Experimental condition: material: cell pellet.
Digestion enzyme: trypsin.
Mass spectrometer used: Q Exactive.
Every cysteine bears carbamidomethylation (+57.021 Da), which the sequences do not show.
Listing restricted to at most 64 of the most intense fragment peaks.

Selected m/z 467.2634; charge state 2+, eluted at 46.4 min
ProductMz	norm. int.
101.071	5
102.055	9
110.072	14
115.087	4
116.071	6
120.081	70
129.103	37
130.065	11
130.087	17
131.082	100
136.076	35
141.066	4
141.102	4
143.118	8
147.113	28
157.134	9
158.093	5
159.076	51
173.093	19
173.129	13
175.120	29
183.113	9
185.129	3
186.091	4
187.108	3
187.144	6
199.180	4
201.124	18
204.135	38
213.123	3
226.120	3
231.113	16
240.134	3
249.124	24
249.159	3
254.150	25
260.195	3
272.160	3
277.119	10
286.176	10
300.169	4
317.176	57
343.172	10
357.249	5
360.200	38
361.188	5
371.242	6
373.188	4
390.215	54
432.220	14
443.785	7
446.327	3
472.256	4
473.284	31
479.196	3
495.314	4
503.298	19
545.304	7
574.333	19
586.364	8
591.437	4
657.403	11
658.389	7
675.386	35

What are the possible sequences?
EFALIGGAR (secure)

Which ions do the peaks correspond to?
y1: 175.120
y4: 360.200
y5: 473.284
y6: 586.364
y7: 657.403
b2: 277.119
b5: 574.333
y1-NH3: 158.093
y4-NH3: 343.172
a1: 102.055
a2: 249.124
immonium F: 120.081

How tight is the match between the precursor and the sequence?
Taking 467.2613 as the calculated m/z, the error equals +4.6 ppm.

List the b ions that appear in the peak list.
b2 and b5.